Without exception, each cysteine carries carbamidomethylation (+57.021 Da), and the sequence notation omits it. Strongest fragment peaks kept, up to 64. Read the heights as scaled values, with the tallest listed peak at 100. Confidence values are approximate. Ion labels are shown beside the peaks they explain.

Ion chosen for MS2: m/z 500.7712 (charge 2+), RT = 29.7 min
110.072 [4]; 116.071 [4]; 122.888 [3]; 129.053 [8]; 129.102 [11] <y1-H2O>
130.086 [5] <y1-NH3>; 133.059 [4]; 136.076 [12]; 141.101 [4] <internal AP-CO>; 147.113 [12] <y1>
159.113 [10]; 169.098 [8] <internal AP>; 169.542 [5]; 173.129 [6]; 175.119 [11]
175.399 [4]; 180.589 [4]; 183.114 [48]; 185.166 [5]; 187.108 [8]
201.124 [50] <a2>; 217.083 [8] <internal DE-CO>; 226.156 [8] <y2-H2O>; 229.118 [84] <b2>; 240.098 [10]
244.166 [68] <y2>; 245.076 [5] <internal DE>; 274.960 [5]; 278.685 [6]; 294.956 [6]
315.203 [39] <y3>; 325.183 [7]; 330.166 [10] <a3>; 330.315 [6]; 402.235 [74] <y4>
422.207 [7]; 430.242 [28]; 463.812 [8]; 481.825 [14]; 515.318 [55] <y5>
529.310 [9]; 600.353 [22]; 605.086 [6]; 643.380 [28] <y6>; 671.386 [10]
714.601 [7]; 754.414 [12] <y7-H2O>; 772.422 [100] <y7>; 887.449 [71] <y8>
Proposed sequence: LDEQLSAPK
Probability correct: 99%
PTMs: none; Formula: C43H73N11O16; Theoretical neutral mass: 999.5237 Da; Precursor error: +4.2 ppm; Bond coverage: 8 of 8; Protein: CCR4-NOT transcription complex subunit 1 (CNOT1, A5YKK6); Location: 1312-1320; Organism: Homo sapiens; Residues the ladder does not order: none

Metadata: Species: Homo sapiens. Tandem mass spectra were obtained by HCD.